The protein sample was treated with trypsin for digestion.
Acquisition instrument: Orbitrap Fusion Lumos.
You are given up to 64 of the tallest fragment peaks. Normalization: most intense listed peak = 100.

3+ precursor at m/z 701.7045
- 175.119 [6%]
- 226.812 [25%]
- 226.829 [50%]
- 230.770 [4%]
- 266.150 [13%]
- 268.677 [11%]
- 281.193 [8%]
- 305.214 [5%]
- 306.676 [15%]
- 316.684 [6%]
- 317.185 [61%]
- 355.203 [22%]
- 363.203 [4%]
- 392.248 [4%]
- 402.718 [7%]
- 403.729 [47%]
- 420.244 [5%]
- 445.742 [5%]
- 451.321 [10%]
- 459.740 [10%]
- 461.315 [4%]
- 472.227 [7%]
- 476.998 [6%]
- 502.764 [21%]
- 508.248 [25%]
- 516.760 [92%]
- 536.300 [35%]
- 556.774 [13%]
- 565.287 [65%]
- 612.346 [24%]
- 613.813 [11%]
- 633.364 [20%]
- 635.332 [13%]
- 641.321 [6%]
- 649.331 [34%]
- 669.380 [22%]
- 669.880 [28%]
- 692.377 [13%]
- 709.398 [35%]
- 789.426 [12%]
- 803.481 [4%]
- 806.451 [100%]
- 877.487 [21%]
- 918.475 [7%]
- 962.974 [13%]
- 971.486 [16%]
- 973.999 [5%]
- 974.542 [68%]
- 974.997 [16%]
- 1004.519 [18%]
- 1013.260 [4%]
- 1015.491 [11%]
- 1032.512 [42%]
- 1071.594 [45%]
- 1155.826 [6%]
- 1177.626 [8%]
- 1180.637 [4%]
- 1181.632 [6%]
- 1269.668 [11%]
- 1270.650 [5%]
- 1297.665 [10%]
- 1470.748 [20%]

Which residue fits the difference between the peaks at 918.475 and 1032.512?
Delta = 114.037; match: asparagine (N) (residue mass 114.043).

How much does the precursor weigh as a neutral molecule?
The calculation (m/z − 1.00728) × 3 returns 2102.092 Da.

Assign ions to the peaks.
175.119,y1 +R
612.346,y6
306.676,y6++
709.398,y7 +P
355.203,y7++
806.451,y8 +P
403.729,y8++
877.487,y9 +A
974.542,y10 +P
1071.594,y11 +P
536.300,y11++
1470.748,y15
461.315,b1 +(tmtpro)-R
633.364,b3 +GN(deam)
317.185,b3++
402.718,b5++ +GN
918.475,b6 +N
459.740,b6++
1032.512,b7 +N
516.760,b7++
565.287,b8++ +P
613.813,b9++ +P
1297.665,b10 +A
649.331,b10++
692.377,y7-NH3
789.426,y8-NH3
1015.491,b7-NH3
508.248,b7-NH3++
556.774,b8-NH3++
1004.519,a7
1269.668,a10
266.150,PPA internal
363.203,PPAP internal
305.214,intact tag

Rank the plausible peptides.
(tmtpro)-RGN(deam)GNNNPPAPPPPGSVR - 98%

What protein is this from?
Uncharacterized protein (Bd3062, Q6MIT6), residues 43 to 60.